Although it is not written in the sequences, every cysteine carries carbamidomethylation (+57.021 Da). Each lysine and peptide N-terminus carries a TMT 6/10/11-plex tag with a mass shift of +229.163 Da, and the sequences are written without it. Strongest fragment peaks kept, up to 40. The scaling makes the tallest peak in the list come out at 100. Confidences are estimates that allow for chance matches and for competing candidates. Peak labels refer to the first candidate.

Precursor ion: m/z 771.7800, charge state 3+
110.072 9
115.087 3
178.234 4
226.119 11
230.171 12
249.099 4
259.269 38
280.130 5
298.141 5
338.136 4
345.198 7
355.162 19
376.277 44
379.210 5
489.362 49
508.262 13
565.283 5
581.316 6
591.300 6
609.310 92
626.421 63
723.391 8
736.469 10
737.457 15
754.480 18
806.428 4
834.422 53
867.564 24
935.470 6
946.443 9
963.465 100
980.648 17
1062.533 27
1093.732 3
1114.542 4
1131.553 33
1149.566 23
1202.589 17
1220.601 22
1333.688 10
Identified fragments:
963.47	b6
609.31	b3
626.42	y3
834.42	b5
489.36	y2
376.28	y1
1131.55	b8-H2O
1062.53	b7
867.56	y5
1149.57	b8
1220.60	b9
355.16	internal-PQE
754.48	y4
1202.59	b9-H2O
980.65	y6
737.46	y4-NH3
508.26	b2
230.17	cleaved tag
226.12	internal-PQ
736.47	y4-H2O
1333.69	b10
946.44	b6-NH3
110.07	Imm-H
345.20	b1
591.30	b3-H2O
935.47	a6
581.32	a3
379.21	internal-LQH
806.43	a5
1093.73	y7
Candidate: DYTPQEVSAIILQHLK, very strong, 99%
Modified residues: only the fixed ones; Calculated monoisotopic mass: 2312.3146 Da; Error: +1.6 ppm; Share of listed intensity explained: 90%; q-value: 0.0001; Precursor neutral mass: 2312.318 Da; Stretches of unproven order: P4-Q5

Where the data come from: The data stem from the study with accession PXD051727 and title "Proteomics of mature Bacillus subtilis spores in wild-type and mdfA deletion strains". Sample source (organism): Bacillus subtilis PY79. Recorded for this sample: strain: PY79; material: mature spores; extract: high pH reversed-phase peptide fraction; fraction: 6. Protease for the digest: trypsin. Recorded on Orbitrap Fusion.